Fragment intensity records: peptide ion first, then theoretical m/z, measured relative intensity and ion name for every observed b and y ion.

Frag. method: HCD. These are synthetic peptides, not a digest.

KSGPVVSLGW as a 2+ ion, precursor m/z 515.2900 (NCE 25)
205.097 ... 5918 <y1>
216.134 ... 227 <b2>
262.119 ... 10000 <y2>
273.156 ... 71 <b3>
328.192 ... 173 <b7²⁺>
375.203 ... 976 <y3>
384.734 ... 46 <b8²⁺>
413.245 ... 293 <b9²⁺>
462.235 ... 1854 <y4>
469.277 ... 1353 <b5>
561.303 ... 948 <y5>
568.345 ... 4316 <b6>
655.377 ... 2026 <b7>
660.372 ... 49 <y6>
757.424 ... 117 <y7>
768.461 ... 7241 <b8>
814.446 ... 124 <y8>
825.483 ... 7646 <b9>
901.478 ... 68 <y9>

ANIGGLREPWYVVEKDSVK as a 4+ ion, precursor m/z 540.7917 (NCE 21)
147.113 ... 91 <y1>
186.087 ... 2935 <b2>
288.671 ... 49 <y5²⁺>
299.171 ... 640 <b3>
333.213 ... 95 <y3>
356.193 ... 77 <b4>
356.197 ... 77 <y9³⁺>
402.727 ... 75 <y7²⁺>
406.225 ... 39 <b8²⁺>
448.240 ... 43 <y4>
450.575 ... 211 <y11³⁺>
452.261 ... 120 <y8²⁺>
533.793 ... 179 <y9²⁺>
545.623 ... 488 <y13³⁺>
576.335 ... 67 <y5>
583.317 ... 453 <y14³⁺>
602.325 ... 3071 <y15³⁺>
621.332 ... 10000 <y16³⁺>
626.832 ... 101 <y10²⁺>
629.322 ... 63 <b11²⁺>
659.026 ... 7739 <y17³⁺>
675.359 ... 366 <y11²⁺>
697.041 ... 1582 <y18³⁺>
705.378 ... 215 <y6>
739.880 ... 70 <y12²⁺>
804.446 ... 177 <y7>
903.515 ... 104 <y8>
931.494 ... 65 <y16²⁺>
1066.578 ... 30 <y9>

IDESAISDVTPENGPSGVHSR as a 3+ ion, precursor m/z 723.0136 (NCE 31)
175.119 ... 1154 <y1>
229.118 ... 4695 <b2>
262.151 ... 1416 <y2>
358.161 ... 1646 <b3>
370.196 ... 673 <y7²⁺>
398.707 ... 636 <y8²⁺>
399.210 ... 2318 <y3>
445.193 ... 1049 <b4>
455.728 ... 870 <y9²⁺>
516.230 ... 3027 <b5>
555.300 ... 544 <y5>
568.776 ... 10000 <y11²⁺>
619.300 ... 4197 <y12²⁺>
629.314 ... 1509 <b6>
668.834 ... 740 <y13²⁺>
726.347 ... 1851 <y14²⁺>
739.385 ... 2598 <y7>
769.863 ... 6650 <y15²⁺>
796.406 ... 2781 <y8>
826.405 ... 4272 <y16²⁺>
831.373 ... 1448 <b8>
861.924 ... 1914 <y17²⁺>
905.440 ... 1552 <y18²⁺>
910.449 ... 2059 <y9>
969.961 ... 1470 <y19²⁺>
1027.475 ... 2173 <y20²⁺>
1039.492 ... 956 <y10>
1136.544 ... 7422 <y11>
1237.592 ... 1659 <y12>

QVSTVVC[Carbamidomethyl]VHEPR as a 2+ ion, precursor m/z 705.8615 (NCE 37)
175.119 ... 2764 <y1>
228.134 ... 2776 <b2>
272.172 ... 10000 <y2>
315.166 ... 684 <b3>
399.190 ... 1758 <y6²⁺>
401.214 ... 745 <y3>
448.724 ... 694 <y7²⁺>
498.258 ... 593 <y8²⁺>
538.273 ... 2832 <y4>
592.298 ... 529 <y10²⁺>
637.342 ... 2046 <y5>
797.372 ... 5972 <y6>
896.441 ... 7295 <y7>
995.509 ... 2725 <y8>
1096.557 ... 1625 <y9>
1183.589 ... 8901 <y10>

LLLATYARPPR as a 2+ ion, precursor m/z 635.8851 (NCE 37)
175.119 ... 2715 <y1>
227.175 ... 10000 <b2>
272.172 ... 259 <y2>
340.259 ... 2052 <b3>
369.224 ... 4590 <y3>
380.217 ... 467 <y6²⁺>
411.297 ... 594 <b4>
430.741 ... 465 <y7²⁺>
466.259 ... 1105 <y8²⁺>
512.344 ... 401 <b5>
522.801 ... 4790 <y9²⁺>
525.326 ... 367 <y4>
579.343 ... 4956 <y10²⁺>
596.363 ... 1063 <y5>
759.426 ... 1254 <y6>
860.474 ... 2118 <y7>
902.546 ... 1848 <b8>
931.511 ... 2932 <y8>
1044.595 ... 2839 <y9>

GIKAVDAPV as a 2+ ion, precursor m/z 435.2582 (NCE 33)
118.086 ... 37 <y1>
171.113 ... 296 <b2>
215.139 ... 10000 <y2>
286.176 ... 223 <y3>
292.674 ... 92 <b6²⁺>
299.208 ... 432 <b3>
328.192 ... 48 <b7²⁺>
370.245 ... 1195 <b4>
376.719 ... 13 <b8²⁺>
469.313 ... 845 <b5>
584.340 ... 904 <b6>
655.377 ... 1884 <b7>
699.404 ... 178 <y7>

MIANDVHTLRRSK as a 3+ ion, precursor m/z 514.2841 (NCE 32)
147.113 ... 489 <y1>
234.145 ... 93 <y2>
245.132 ... 738 <b2>
498.807 ... 1653 <y8²⁺>
556.320 ... 275 <y9²⁺>
576.303 ... 283 <b10²⁺>
613.342 ... 1259 <y10²⁺>
648.860 ... 10000 <y11²⁺>
654.354 ... 79 <b11²⁺>
705.402 ... 2864 <y12²⁺>

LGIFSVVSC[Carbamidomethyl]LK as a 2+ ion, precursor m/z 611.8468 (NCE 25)
147.113 ... 564 <y1>
171.113 ... 709 <b2>
260.197 ... 453 <y2>
284.197 ... 3733 <b3>
420.228 ... 1611 <y3>
431.265 ... 861 <b4>
470.252 ... 1022 <y8²⁺>
507.260 ... 2964 <y4>
518.297 ... 490 <b5>
526.794 ... 1026 <y9²⁺>
555.305 ... 89 <y10²⁺>
606.328 ... 5244 <y5>
617.366 ... 586 <b6>
705.396 ... 2510 <y6>
716.434 ... 413 <b7>
792.428 ... 7964 <y7>
803.466 ... 257 <b8>
939.497 ... 10000 <y8>
963.497 ... 97 <b9>
1052.581 ... 689 <y9>
1076.581 ... 174 <b10>
1109.602 ... 1942 <y10>

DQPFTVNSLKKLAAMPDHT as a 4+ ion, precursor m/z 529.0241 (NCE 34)
120.066 ... 2372 <y1>
129.066 ... 1537 <y2²⁺>
235.106 ... 863 <y4²⁺>
244.093 ... 10000 <b2>
257.124 ... 3633 <y2>
300.626 ... 181 <y5²⁺>
341.146 ... 96 <b3>
372.151 ... 461 <y3>
437.908 ... 89 <y12³⁺>
469.204 ... 6606 <y4>
475.922 ... 202 <y13³⁺>
492.253 ... 689 <y9²⁺>
508.945 ... 395 <y14³⁺>
542.628 ... 974 <y15³⁺>
556.300 ... 423 <y10²⁺>
591.650 ... 969 <y16³⁺>
600.245 ... 1322 <y5>
612.842 ... 198 <y11²⁺>
624.001 ... 4431 <y17³⁺>
656.358 ... 497 <y12²⁺>
671.282 ... 1197 <y6>
713.380 ... 1241 <y13²⁺>
742.319 ... 1689 <y7>
762.914 ... 1223 <y14²⁺>
813.438 ... 3660 <y15²⁺>
855.403 ... 1155 <y8>
886.972 ... 1818 <y16²⁺>
983.498 ... 543 <y9>
1111.593 ... 264 <y10>

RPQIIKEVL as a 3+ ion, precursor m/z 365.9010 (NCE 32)
132.102 ... 4485 <y1>
191.614 ... 977 <b3²⁺>
254.161 ... 10000 <b2>
382.220 ... 6118 <b3>
433.266 ... 2546 <b7²⁺>
470.297 ... 640 <y8²⁺>
488.308 ... 1444 <y4>
495.304 ... 2656 <b4>
601.392 ... 773 <y5>
608.388 ... 3538 <b5>
736.483 ... 1771 <b6>
865.525 ... 710 <b7>

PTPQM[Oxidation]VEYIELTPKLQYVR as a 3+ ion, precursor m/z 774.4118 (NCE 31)
175.119 ... 2273 <y1>
199.108 ... 3342 <b2>
274.187 ... 340 <y2>
403.748 ... 520 <y6²⁺>
424.219 ... 255 <b4>
437.251 ... 721 <y3>
452.274 ... 5195 <y7²⁺>
502.798 ... 986 <y8²⁺>
559.340 ... 764 <y9²⁺>
565.309 ... 1543 <y4>
571.254 ... 264 <b5>
623.861 ... 828 <y10²⁺>
678.393 ... 2335 <y5>
680.403 ... 712 <y11²⁺>
761.935 ... 1259 <y12²⁺>
799.365 ... 973 <b7>
806.488 ... 807 <y6>
826.456 ... 1532 <y13²⁺>
875.991 ... 1843 <y14²⁺>
903.541 ... 10000 <y7>
949.508 ... 1635 <y15²⁺>
962.429 ... 939 <b8>
1004.589 ... 3140 <y8>
1013.538 ... 936 <y16²⁺>
1062.064 ... 2040 <y17²⁺>
1075.513 ... 230 <b9>
1117.673 ... 1990 <y9>
1204.555 ... 589 <b10>
1246.715 ... 2059 <y10>
1359.799 ... 850 <y11>
1522.863 ... 663 <y12>
1651.905 ... 364 <y13>
1750.974 ... 220 <y14>

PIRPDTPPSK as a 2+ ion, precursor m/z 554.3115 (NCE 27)
147.113 ... 1499 <y1>
331.198 ... 1108 <y3>
367.245 ... 945 <b3>
389.216 ... 2233 <b7²⁺>
428.250 ... 3086 <y4>
437.743 ... 388 <b8²⁺>
481.259 ... 367 <b9²⁺>
529.298 ... 8359 <y5>
579.325 ... 10000 <b5>
680.373 ... 3311 <b6>
741.378 ... 903 <y7>
897.479 ... 378 <y8>
961.510 ... 1763 <b9>

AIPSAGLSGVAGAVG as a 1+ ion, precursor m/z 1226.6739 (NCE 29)
282.181 ... 171 <b3>
369.213 ... 176 <b4>
374.203 ... 376 <y5>
440.250 ... 547 <b5>
497.272 ... 2197 <b6>
530.293 ... 269 <y7>
610.356 ... 2322 <b7>
617.325 ... 1108 <y8>
697.388 ... 1522 <b8>
730.409 ... 219 <y9>
754.409 ... 1758 <b9>
787.431 ... 554 <y10>
853.478 ... 5083 <b10>
858.468 ... 394 <y11>
924.515 ... 2505 <b11>
981.536 ... 1625 <b12>
1042.553 ... 10000 <y13>
1052.573 ... 3494 <b13>
1151.642 ... 2277 <b14>